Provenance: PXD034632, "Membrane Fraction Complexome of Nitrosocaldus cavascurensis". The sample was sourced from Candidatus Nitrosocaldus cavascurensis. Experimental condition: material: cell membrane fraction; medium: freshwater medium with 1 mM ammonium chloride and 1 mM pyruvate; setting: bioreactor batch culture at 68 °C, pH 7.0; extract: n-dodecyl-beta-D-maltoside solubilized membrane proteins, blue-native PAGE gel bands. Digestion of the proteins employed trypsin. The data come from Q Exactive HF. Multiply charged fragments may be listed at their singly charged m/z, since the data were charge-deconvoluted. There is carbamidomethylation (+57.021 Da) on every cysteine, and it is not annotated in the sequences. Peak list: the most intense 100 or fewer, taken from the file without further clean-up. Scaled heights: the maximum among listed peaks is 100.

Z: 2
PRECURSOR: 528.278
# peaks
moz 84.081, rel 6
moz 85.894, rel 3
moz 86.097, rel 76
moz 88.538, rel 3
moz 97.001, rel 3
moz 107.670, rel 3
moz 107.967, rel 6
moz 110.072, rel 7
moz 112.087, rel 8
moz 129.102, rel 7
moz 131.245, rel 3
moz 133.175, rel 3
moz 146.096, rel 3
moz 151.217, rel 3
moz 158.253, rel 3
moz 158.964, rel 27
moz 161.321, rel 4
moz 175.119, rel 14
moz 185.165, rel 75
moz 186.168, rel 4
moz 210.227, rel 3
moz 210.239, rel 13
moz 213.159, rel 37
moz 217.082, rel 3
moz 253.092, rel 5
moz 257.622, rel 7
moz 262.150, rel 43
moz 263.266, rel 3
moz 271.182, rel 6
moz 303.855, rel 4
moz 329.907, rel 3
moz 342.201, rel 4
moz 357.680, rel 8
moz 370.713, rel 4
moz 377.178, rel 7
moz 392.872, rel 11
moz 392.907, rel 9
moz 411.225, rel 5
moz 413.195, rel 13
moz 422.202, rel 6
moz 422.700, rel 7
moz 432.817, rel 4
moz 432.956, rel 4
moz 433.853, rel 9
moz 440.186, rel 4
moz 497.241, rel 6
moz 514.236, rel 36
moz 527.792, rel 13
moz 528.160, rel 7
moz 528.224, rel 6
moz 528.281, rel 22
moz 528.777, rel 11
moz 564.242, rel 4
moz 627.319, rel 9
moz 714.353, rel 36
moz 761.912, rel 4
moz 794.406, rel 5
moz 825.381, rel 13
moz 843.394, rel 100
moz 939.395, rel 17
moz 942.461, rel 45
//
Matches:
* IVESIHDSR - high
Mods: none
Theoretical neutral mass: 1054.5407 Da
Matched intensity: 69%
Bond coverage: 8 of 8
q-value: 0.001
Organism: Candidatus Nitrosocaldus
Peptide ends: one end was not made by the enzyme
Peak identities: 843.394 [y7+], 86.097 [immonium L/I], 185.165 [a2+], 942.461 [y8+], 262.150 [y2+], 213.159 [b2+], 514.236 [y4+], 714.353 [y6+], 175.119 [y1+], 413.195 [y7-H2O++], 825.381 [y7-H2O+], 627.319 [y5+], 112.087 [immonium R-NH3], 357.680 [y6++], 110.072 [immonium H], 257.622 [y4++], 377.178 [y3+], 422.202 [y7++], 411.225 [b4-H2O+], 253.092 [HD internal], 794.406 [b7+], 342.201 [b3+], 186.168 [a2+ 13C], 217.082 [ES internal]